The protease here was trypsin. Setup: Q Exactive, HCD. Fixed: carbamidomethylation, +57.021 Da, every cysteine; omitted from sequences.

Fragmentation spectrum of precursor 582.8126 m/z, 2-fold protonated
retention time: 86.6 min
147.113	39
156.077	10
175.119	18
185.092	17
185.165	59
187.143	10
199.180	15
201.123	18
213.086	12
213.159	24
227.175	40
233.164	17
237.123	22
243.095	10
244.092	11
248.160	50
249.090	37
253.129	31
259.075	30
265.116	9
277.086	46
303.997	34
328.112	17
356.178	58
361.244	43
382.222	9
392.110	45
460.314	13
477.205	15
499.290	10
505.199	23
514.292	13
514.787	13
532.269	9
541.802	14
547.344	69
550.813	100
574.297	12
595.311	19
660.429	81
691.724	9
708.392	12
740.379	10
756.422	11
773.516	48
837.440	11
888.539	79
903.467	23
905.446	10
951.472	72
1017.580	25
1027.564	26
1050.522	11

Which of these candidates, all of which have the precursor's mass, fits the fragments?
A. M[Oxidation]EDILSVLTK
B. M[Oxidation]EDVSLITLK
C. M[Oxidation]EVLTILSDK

The answer is A, M[Oxidation]EDILSVLTK.

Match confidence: firm
Marked peaks:
y1: 147.113
y2: 248.160
y3: 361.244
y4: 460.314
y5: 547.344
y6: 660.429
y7: 773.516
y8: 888.539
y9: 1017.580
b2: 277.086
b3: 392.110
b4: 505.199
b2-CH4SO: 213.086
b2-H2O: 259.075
b3-CH4SO: 328.112
b7-CH4SO: 740.379
a2: 249.090
precursor-CH4SO++: 550.813
precursor-NH3++: 574.297
internal-VL-CO: 185.165
internal-IL-CO: 199.180
internal-LS: 201.123
internal-VL: 213.159
internal-IL: 227.175